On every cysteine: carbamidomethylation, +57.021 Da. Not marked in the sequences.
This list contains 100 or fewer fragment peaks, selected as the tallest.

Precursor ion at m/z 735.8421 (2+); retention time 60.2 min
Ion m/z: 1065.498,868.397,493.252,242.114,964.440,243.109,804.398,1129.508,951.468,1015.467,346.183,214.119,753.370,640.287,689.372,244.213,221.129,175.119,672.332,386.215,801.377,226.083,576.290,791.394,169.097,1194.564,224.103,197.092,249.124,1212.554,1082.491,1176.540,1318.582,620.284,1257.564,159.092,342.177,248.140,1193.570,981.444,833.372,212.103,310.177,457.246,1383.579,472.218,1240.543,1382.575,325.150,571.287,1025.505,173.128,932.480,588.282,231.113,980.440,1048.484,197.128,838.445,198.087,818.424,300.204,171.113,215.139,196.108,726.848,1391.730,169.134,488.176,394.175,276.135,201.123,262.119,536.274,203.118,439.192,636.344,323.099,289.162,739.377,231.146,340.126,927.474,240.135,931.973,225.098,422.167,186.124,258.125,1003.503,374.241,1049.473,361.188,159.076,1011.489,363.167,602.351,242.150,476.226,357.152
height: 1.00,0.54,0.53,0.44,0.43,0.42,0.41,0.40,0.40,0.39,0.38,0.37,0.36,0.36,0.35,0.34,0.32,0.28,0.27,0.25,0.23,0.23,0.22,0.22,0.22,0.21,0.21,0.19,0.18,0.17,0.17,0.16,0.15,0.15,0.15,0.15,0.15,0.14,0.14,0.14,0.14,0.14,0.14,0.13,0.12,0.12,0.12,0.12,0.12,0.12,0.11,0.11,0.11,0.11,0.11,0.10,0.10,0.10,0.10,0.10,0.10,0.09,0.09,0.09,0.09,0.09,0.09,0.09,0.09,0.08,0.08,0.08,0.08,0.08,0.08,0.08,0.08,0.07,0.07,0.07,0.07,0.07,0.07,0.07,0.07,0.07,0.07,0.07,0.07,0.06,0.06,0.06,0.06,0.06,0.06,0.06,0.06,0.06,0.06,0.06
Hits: {"VNQNFDLM[+15.9949]FGNR": "firm"}
Modifications: oxidation on M8
Formula: C63H95N19O20S
Precursor error: -1.7 ppm
From protein: Tubulin alpha chain (EHI_010530, C4LYU0)
Location: 397-408
Taxon: Entamoeba histolytica
Measured neutral mass: 1469.670 Da
What each peak is:
* 175.119 = y1
* 186.124 = a2
* 196.108 = b2-H2O
* 197.092 = b2-NH3
* 214.119 = b2
* 289.162 = y2
* 325.150 = b3-NH3
* 342.177 = b3
* 346.183 = y3
* 357.152 = int(NQN)
* 439.192 = b4-NH3
* 476.226 = y4-NH3
* 493.252 = y4
* 576.290 = y5-CH4SO
* 620.284 = y10-H2O^2
* 640.287 = y5
* 689.372 = y6-CH4SO
* 753.370 = y6
* 804.398 = y7-CH4SO
* 868.397 = y7
* 951.468 = y8-CH4SO
* 1015.467 = y8
* 1129.508 = y9
* 1193.570 = y10-CH4SO
* 1194.564 = y10-CH4SO M+1
* 1240.543 = y10-NH3
* 1257.564 = y10

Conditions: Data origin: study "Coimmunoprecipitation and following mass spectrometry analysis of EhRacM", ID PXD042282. Origin (species): Entamoeba histolytica HM-1:IMSS. The proteins were cleaved with trypsin. Spectra from Orbitrap Fusion Lumos.